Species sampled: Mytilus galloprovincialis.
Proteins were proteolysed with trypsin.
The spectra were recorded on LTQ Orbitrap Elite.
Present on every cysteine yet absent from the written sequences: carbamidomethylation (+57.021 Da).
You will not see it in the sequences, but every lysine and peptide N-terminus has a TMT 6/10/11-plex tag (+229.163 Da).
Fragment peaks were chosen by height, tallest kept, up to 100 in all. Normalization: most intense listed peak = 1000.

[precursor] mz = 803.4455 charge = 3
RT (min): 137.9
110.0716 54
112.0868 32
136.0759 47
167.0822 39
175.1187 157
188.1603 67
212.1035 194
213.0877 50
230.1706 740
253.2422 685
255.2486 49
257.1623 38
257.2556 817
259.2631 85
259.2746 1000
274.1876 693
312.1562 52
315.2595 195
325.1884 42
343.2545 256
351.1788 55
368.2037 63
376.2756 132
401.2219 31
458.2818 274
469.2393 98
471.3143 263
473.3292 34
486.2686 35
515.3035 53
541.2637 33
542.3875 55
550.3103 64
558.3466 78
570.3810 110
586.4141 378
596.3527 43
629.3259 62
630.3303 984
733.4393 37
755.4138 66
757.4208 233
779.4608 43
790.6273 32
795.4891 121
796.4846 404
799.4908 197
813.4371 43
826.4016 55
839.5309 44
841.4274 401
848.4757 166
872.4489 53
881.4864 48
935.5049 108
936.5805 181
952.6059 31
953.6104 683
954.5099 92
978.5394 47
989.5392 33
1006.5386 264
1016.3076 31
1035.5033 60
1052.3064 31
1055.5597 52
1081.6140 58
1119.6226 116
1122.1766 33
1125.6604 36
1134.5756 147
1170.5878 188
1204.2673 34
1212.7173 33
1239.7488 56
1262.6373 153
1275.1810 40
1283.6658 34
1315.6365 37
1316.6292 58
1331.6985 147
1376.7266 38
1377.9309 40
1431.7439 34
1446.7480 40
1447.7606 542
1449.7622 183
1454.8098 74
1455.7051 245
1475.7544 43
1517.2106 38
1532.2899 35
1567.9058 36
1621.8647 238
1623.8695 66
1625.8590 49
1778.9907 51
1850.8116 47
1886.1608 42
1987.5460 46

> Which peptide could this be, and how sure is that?
LDGDPNITDLGDPNRPLK
P(correct): 99%
Competing matches: none close

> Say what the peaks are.
Imm-R-NH3 = 112.09, intact tag = 230.17, a1 = 315.26, int. PNI = 325.19, b1 = 343.25, int. PNR = 368.20, y1 = 376.28, b2 = 458.28, b3 = 515.30, int. PNITD = 541.26, y3 = 586.41, b4 = 630.33, a6 = 813.44, y5-NH3 = 839.53, b6 = 841.43, y14-NH3^2 = 881.49, y6-NH3 = 936.58, y6 = 953.61, b7 = 954.51, b8 = 1055.56, y8 = 1125.66, b9 = 1170.59, b10 = 1283.67, y11 = 1454.81, b12 = 1455.71, y12 = 1567.91, y14 = 1778.99

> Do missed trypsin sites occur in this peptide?
None present.

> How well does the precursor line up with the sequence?
Calculation gives m/z 803.4444, hence an error of +1.4 ppm.

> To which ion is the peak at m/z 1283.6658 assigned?
The m/z 1283.6658 peak is b10, meaning the first 10 residues (LDGDPNITDL), charge 1+.